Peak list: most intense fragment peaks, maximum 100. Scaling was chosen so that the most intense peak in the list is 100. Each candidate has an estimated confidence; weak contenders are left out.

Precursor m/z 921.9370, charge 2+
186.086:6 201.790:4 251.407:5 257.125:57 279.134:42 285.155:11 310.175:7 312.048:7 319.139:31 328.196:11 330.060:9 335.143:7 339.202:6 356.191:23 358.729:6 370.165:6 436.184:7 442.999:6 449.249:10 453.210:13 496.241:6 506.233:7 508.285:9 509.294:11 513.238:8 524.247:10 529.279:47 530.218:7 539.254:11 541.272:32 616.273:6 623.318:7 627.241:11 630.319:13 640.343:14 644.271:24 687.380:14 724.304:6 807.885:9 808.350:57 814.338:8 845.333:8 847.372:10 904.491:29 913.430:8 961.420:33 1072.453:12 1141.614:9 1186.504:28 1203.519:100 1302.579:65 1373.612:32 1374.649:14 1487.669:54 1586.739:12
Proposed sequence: GAQVNAVNQNGC(cam)TPLHY
Match confidence: 0.99
PTMs: carbamidomethylation on C12
Molecular formula: C77H119N25O26S
Cleavages seen: 10 of 16
Protein match: 26S proteasome non-ATPase regulatory subunit 10 (PSMD10, O75832)
Position in protein: 96-112
Taxon: Homo sapiens
Neutral mass: 1841.859 Da
Residues the ladder does not order: G1-Q3, N8-Q9, G11-C12, P14-L15, H16-Y17
Assigned peaks:
186.09 int(NA)
257.13 b3
285.16 int(VNA)
319.14 y2
328.20 a4
356.19 b4
449.25 int(TPLH)
453.21 b5-NH3
524.25 b6-NH3
529.28 y4
541.27 b6
623.32 b7-NH3
630.32 y5
640.34 b7
847.37 y7
913.43 prec-NH3²⁺
961.42 y8
1072.45 y9-NH3
1186.50 y10-NH3
1203.52 y10
1302.58 y11
1373.61 y12
1487.67 y13
1586.74 y14

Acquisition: The sample comes from Homo sapiens. The sample: material: cell lysate tryptic digest; method: 1D RP UHPLC-MS/MS, 600 min gradient. Dissociation method: HCD.